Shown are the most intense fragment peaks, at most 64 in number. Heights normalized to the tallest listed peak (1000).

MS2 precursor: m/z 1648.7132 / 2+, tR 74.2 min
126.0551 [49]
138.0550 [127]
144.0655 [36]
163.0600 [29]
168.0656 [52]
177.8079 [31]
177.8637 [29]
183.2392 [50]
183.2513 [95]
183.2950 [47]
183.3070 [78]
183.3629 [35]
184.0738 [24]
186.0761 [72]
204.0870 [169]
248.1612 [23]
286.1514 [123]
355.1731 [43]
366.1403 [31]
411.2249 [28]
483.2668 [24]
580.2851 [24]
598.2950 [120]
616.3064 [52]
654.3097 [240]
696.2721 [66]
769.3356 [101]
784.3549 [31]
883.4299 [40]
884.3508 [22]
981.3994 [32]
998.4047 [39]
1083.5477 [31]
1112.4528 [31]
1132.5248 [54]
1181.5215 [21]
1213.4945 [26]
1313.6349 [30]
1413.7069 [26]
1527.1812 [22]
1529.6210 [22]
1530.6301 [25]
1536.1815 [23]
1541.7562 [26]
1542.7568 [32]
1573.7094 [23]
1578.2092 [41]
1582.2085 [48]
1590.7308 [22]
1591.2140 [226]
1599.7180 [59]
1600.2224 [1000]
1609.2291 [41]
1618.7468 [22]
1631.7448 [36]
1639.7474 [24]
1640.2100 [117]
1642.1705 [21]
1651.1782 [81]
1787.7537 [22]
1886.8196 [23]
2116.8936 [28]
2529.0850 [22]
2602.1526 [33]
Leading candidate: RES[Phospho]KDGEVTVTEVEQTNTTNNDDGGEYTK
Conf.: 90%
Mass error: +3.5 ppm
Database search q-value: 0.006
Organism: Bombyx mori
Residues the ladder does not order: R1-E2, S3-D5, G6-V8, T9-V10, T11-Q15, T16-T18, G24-E26, T28-K29
Annotated peaks:
654.3097  y6
286.1514  b2
598.2950  b5-H3PO4
1640.2100  prec-NH3++
769.3356  y7
696.2721  b5
1599.7180  prec-H3PO4++
355.1731  b3-H3PO4
883.4299  b8-H3PO4
998.4047  y9
2602.1526  b24-H3PO4
981.3994  b8
1542.7568  b14-H3PO4 isotope
784.3549  b7-H3PO4
1083.5477  b10-H3PO4
1112.4528  y10
1313.6349  b12-H3PO4
411.2249  y3
1541.7562  b14-H3PO4
1213.4945  y11
1530.6301  y14 isotope
483.2668  b4-H3PO4
248.1612  y2
884.3508  y8
1529.6210  y14
1181.5215  b10

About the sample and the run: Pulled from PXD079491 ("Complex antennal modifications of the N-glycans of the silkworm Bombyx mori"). Source species: Bombyx mori. Sample details: extract: HILIC glycopeptide enrichment, trypsin in-solution digest. The proteins underwent trypsin digestion. Instrument: Q Exactive HF; fragmentation: HCD.